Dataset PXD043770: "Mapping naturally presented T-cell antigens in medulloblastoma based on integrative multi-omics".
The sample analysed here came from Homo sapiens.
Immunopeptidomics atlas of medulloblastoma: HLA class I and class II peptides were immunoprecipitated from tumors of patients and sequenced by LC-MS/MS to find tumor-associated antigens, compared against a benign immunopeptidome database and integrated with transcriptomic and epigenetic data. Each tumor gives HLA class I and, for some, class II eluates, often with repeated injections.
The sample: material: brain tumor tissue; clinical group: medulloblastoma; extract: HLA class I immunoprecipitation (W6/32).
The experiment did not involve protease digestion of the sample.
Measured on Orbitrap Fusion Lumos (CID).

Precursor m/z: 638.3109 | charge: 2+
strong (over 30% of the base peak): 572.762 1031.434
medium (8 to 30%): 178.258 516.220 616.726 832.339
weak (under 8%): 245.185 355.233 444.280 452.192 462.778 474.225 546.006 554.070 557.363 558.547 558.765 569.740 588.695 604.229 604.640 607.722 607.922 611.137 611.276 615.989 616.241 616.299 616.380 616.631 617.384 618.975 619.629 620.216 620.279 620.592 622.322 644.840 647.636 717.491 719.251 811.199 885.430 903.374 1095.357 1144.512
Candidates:
* M(+15.99)PESEEIAQLL, 99%
Monoisotopic mass: 1274.6064 Da
Error: +0.6 ppm
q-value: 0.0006
Source protein: CDK5 regulatory subunit-associated protein 3 (CDK5RAP3, Q96JB5)
Position in protein: 48-58
Measured neutral mass: 1274.607 Da
Order not shown by the fragments: M1-E6
Fragment matches:
y2	245.185
y4	444.280
y5	557.363
b6	719.251
b7	832.339
b8	903.374
b9	1031.434
b10	1144.512
y3-H2O	355.233